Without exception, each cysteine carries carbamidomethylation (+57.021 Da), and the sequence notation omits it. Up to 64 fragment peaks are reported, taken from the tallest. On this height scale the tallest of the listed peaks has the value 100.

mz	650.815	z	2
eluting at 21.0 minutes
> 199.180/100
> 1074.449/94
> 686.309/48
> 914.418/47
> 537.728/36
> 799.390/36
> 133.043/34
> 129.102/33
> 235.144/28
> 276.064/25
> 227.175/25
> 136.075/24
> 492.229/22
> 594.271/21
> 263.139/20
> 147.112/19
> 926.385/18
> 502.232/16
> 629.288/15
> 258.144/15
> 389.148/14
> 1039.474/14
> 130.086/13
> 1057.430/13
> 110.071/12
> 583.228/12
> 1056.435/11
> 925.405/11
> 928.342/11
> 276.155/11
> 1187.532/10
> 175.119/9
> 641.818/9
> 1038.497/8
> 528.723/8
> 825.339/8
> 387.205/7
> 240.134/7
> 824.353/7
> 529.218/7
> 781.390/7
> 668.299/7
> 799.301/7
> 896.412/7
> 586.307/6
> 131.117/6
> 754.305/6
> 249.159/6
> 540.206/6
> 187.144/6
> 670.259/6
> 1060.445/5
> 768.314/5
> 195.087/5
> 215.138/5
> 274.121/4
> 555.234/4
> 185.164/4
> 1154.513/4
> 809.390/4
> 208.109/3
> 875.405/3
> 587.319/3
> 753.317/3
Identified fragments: 110.07: immonium H, 129.10: y1-H2O, 130.09: y1-NH3, 133.04: immonium C(cam), 147.11: y1, 195.09: int GH, 199.18: a2, 227.18: b2, 258.14: y2-H2O, 274.12: int LC, 276.06: int CD, 276.16: y2, 387.21: b3, 389.15: int LCD, 492.23: y4, 502.23: b4, 528.72: y9-H2O^2+, 529.22: y9-NH3^2+, 537.73: y9^2+, 594.27: y10^2+, 629.29: y5, 668.30: y6-H2O, 686.31: y6, 799.39: y7, 809.39: b7, 914.42: y8, 1056.44: y9-H2O, 1057.43: y9-NH3, 1074.45: y9, 1154.51: b10, 1187.53: y10
Putative IDs: {"LLCDIGHSEEK": "confident"}
Formula: C54H89N15O20S
Calculated mass: 1299.6129 Da
From protein: Rapamycin-insensitive companion of mTOR (RICTOR, Q6R327)
Protein positions: 66-76
Measured neutral mass: 1299.615 Da

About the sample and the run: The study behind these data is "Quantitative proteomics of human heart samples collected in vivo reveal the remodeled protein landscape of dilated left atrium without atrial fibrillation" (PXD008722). The material is from Homo sapiens. Sample conditions: material: right atrium biopsy; clinical group: mitral valve regurgitation; fraction: 11. Peptides were produced with trypsin as the protease. Instrument: Q Exactive; fragmentation: HCD.